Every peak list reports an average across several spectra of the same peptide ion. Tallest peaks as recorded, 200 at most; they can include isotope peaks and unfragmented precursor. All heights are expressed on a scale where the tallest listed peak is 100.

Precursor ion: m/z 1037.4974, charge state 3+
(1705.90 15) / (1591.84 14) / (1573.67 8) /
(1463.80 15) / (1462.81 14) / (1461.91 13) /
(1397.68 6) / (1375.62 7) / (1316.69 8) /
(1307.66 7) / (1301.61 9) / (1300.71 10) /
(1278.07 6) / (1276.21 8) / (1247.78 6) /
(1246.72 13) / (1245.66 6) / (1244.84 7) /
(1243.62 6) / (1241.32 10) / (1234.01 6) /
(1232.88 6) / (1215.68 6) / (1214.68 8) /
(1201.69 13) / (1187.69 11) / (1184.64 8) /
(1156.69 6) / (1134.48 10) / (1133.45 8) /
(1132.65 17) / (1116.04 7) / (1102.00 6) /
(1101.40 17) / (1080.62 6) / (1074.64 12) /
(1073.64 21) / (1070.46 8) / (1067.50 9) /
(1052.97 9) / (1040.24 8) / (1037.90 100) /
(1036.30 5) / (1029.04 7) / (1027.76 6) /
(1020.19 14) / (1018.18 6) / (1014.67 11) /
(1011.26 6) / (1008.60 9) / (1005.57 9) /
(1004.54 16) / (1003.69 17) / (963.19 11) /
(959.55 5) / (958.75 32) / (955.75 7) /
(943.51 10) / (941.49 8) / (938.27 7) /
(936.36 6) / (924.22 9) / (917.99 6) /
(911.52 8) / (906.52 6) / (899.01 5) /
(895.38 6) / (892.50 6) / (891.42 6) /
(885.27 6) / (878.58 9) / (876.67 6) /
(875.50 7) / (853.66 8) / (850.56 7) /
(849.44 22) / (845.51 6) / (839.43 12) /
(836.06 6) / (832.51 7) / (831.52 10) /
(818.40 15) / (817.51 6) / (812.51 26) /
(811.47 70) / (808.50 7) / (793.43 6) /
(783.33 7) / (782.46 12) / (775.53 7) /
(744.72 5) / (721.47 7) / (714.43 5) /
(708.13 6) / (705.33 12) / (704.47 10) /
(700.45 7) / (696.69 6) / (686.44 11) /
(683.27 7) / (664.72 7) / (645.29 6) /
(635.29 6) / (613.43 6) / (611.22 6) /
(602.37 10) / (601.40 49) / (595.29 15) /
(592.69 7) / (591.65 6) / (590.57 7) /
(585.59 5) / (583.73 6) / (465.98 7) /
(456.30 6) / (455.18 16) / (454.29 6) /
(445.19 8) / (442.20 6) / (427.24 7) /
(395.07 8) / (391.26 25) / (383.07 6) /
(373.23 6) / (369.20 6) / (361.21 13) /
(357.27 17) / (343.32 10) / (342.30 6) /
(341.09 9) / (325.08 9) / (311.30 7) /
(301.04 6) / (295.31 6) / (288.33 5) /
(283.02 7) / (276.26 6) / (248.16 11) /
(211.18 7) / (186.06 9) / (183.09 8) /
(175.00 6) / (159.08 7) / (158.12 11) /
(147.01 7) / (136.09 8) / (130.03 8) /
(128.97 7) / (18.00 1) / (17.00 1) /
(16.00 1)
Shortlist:
#1 NADGSWTAN[Deamidated]GHMPLEDLVQYVPLPLDEK (fairly confident, 90%)
Mods: deamidation on N9
Formula: C138H208N34O46S
Monoisotopic mass: 3109.4703 Da
Matched intensity: 24%
Bonds covered: 13 of 27
Protein match: UPF0053 protein YegH (yegH, P76389)
Position in protein: 441-468
Matched peaks: {"136.09": "imm Y", "147.01": "y1", "158.12": "a2", "186.06": "b2", "276.26": "y2", "373.23": "y3-H2O", "391.26": "y3", "427.24": "b5-H2O", "445.19": "b5", "601.40": "y5", "602.37": "y5 iso1", "714.43": "y6", "811.47": "y7", "812.51": "y7 iso1", "849.44": "b16(2+)", "955.75": "b18(2+)", "1073.64": "y9", "1074.64": "y9 iso1", "1184.64": "y10-NH3", "1201.69": "y10", "1243.62": "b12", "1300.71": "y11", "1301.61": "y11 iso1"}

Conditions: Derived from Escherichia coli. The fragments were produced by HCD. Fragments were measured at unit resolution, so match them within 0.5 m/z.